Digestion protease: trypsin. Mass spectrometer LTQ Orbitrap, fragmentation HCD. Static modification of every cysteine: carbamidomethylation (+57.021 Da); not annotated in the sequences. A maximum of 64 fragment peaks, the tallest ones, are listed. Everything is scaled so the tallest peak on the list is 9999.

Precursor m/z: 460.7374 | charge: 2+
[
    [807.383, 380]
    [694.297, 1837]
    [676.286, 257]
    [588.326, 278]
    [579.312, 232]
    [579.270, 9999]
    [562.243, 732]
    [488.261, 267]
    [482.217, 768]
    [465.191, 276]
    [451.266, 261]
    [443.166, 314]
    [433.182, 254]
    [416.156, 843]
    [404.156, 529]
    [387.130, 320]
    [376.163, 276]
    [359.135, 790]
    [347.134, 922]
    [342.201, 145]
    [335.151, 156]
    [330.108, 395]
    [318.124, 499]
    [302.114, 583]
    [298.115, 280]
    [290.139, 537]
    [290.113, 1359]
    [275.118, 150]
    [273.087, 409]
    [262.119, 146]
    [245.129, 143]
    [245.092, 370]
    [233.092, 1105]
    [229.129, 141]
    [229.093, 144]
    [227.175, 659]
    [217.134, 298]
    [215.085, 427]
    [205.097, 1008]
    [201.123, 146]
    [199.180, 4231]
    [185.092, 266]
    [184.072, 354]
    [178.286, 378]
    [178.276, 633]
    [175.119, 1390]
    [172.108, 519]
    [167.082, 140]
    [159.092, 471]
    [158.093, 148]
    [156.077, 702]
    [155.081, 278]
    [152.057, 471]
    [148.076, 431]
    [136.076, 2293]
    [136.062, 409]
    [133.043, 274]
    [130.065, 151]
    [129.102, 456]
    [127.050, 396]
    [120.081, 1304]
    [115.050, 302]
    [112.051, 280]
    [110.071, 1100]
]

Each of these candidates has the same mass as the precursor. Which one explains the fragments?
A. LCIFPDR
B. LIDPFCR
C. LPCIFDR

LIDPFCR, labeled B. Ion types: b and y; matched: 2 for A, 9 for B and 2 for C.

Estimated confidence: 99%
Peak identities: 120.081 (F immonium), 133.043 (C(cam) immonium), 158.093 (y1-NH3), 175.119 (y1), 199.180 (a2), 217.134 (internal PF-CO), 227.175 (b2), 245.129 (internal PF), 290.139 (y4++), 318.124 (y2-NH3), 335.151 (y2), 342.201 (b3), 465.191 (y3-NH3), 482.217 (y3), 562.243 (y4-NH3), 579.270 (y4), 676.286 (y5-H2O), 694.297 (y5), 807.383 (y6)